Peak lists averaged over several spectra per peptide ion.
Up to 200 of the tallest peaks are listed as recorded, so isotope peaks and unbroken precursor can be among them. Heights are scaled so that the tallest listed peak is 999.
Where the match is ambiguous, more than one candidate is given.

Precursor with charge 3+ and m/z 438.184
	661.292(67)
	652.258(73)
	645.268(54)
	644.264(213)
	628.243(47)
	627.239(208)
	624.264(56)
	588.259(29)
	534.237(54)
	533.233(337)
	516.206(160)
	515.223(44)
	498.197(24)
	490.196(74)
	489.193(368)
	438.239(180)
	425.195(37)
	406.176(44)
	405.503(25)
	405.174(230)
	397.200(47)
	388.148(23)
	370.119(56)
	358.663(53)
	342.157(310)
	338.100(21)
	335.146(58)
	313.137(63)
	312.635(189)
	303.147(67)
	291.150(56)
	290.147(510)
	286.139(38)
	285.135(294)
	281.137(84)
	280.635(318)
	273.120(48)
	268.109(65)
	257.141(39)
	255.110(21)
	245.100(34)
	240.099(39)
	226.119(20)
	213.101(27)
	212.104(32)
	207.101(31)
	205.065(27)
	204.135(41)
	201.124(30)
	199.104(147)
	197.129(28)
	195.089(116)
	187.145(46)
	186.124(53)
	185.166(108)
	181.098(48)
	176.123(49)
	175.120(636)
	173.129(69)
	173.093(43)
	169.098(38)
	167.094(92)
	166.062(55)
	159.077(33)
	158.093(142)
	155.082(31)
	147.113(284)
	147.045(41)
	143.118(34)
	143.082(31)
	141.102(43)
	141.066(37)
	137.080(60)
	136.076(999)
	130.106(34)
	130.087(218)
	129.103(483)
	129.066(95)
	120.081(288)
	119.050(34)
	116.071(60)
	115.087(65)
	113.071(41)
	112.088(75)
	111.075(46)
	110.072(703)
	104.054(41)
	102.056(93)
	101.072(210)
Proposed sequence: FHGM[Oxidation]YQQDDR, 99%
Chemical formula: C55H77N17O19S
Explained intensity: 62%
Bond coverage: 8 of 9
Protein: Sulfite reductase [NADPH] hemoprotein beta-component (cysI, P17846)
Organism: Escherichia coli
Marked peaks: 101.072 immonium Q, 104.054 immonium M, 110.072 immonium H, 111.075 immonium H M+1, 112.088 immonium R-NH3, 120.081 immonium F, 136.076 immonium Y, 137.080 immonium Y M+1, 158.093 y1-NH3, 167.094 int. HG-CO, 175.120 y1, 176.123 y1 M+1, 195.089 int. HG, 205.065 int. GM[Oxidation], 245.100 b4++, 257.141 a2, 273.120 y2-NH3, 285.135 b2, 286.139 b2 M+1, 290.147 y2, 291.150 y2 M+1, 342.157 b3, 388.148 y3-NH3, 405.174 y3, 406.176 y3 M+1, 425.195 b4-CH4SO, 489.193 b4, 490.196 b4 M+1, 515.223 y4-H2O, 516.206 y4-NH3, 533.233 y4, 534.237 y4 M+1, 588.259 b5-CH4SO, 624.264 a5, 644.264 y5-NH3, 645.268 y5-NH3 M+1, 652.258 b5, 661.292 y5

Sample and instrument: Derived from Escherichia coli. Peptide fragmentation: HCD.